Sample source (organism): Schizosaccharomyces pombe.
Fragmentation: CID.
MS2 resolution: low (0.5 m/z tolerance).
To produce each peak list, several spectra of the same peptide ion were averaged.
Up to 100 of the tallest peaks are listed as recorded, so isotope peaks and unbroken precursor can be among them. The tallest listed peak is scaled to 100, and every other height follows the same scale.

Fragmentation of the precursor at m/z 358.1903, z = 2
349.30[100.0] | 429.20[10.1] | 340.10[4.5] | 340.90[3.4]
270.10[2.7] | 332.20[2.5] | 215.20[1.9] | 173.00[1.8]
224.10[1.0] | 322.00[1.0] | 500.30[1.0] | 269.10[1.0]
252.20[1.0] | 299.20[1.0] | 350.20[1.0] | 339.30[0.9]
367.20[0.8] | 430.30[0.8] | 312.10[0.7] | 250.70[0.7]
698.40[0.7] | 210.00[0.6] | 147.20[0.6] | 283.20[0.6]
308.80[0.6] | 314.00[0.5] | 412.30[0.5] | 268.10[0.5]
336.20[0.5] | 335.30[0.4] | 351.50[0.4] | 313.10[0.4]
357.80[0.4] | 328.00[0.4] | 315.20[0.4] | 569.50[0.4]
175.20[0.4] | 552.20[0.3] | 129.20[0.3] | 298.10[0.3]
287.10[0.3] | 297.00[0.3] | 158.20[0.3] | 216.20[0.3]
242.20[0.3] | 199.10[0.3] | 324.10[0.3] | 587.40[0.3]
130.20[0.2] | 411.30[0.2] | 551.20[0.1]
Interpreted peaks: 332.20 y3, 429.20 y4, 270.10 b3-NH3, 349.30 parent-H2O^2, 430.30 y4 M+1
Assignment: QSAPGQK
Assignment confidence: almost certain, 98%
Mods: none | Stretches of unproven order: Q1-A3, G5-K7